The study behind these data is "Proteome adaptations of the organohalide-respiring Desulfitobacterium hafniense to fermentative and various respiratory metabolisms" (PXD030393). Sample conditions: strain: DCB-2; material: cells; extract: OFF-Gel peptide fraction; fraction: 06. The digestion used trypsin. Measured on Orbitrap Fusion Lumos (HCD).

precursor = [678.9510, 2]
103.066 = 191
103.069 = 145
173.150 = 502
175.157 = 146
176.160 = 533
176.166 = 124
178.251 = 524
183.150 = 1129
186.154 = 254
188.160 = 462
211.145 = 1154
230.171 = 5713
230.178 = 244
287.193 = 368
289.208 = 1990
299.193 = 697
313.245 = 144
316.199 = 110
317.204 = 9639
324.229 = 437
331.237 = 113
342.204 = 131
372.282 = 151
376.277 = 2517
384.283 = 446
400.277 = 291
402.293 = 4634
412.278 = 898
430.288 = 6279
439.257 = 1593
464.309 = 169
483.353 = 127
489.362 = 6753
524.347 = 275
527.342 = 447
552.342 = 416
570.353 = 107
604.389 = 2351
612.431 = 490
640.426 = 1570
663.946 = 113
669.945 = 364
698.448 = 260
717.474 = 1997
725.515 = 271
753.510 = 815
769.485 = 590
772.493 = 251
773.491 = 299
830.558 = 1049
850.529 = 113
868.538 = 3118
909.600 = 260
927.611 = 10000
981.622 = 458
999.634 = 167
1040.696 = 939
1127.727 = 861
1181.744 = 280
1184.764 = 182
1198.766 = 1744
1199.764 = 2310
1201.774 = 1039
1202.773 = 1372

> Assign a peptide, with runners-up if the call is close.
[TMT6plex]-SIPLLDLK[TMT6plex]
Estimated confidence: confident, 99%

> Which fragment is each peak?
- 183.15: int IP-CO
- 211.15: int IP
- 230.17: tag ion
- 289.21: a1
- 317.20: b1
- 324.23: int IPL
- 342.20: int LLD
- 376.28: y1
- 402.29: a2
- 412.28: b2-H2O
- 430.29: b2
- 439.26: int PLLD
- 464.31: y6++
- 489.36: y2
- 527.34: b3
- 552.34: int PLLDL
- 604.39: y3
- 612.43: a4
- 640.43: b4
- 669.95: prec-H2O++
- 717.47: y4
- 725.52: a5
- 753.51: b5
- 830.56: y5
- 850.53: b6-H2O
- 868.54: b6
- 909.60: y6-H2O
- 927.61: y6
- 981.62: b7
- 1040.70: y7